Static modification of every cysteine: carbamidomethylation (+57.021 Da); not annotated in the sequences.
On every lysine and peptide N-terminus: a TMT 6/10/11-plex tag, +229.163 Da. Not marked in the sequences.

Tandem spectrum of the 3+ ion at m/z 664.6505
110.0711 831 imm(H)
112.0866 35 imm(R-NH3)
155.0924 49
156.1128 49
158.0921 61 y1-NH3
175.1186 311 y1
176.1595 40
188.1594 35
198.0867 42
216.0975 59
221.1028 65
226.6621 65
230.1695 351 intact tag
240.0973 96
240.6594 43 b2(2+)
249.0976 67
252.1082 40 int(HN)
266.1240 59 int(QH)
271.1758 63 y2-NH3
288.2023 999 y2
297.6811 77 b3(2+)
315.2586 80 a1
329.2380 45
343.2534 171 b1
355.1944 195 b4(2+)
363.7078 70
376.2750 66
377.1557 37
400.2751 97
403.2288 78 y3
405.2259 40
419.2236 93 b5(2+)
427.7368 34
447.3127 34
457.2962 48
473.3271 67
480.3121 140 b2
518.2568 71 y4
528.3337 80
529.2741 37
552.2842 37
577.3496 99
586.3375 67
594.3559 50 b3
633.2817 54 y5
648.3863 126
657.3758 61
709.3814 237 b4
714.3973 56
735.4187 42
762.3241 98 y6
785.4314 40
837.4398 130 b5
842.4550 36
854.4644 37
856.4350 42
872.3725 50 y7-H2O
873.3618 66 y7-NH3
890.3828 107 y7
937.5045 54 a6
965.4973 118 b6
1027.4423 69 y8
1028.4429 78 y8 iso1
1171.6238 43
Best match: LHNDQQHQEDDDIR (prob. 0.99)
Explained intensity: 72%; Cleavages seen: 13 of 13; Source protein: Centrosomal protein 135kDa, isoform B (Cep135, M9MSL4); Stretches of unproven order: none

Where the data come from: The sample was obtained from Drosophila melanogaster. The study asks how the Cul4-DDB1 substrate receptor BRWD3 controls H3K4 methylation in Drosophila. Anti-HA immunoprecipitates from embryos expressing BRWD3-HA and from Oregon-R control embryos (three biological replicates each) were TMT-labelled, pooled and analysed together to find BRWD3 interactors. Conditions of this sample: material: embryos; time: 18-24 h after egg laying; extract: anti-HA immunoprecipitation; mixed conditions: BRWD3-HA IP and Oregon-R control IP, 3 replicates each. The digesting enzyme was trypsin. Instrument and fragmentation method: Orbitrap Fusion, HCD.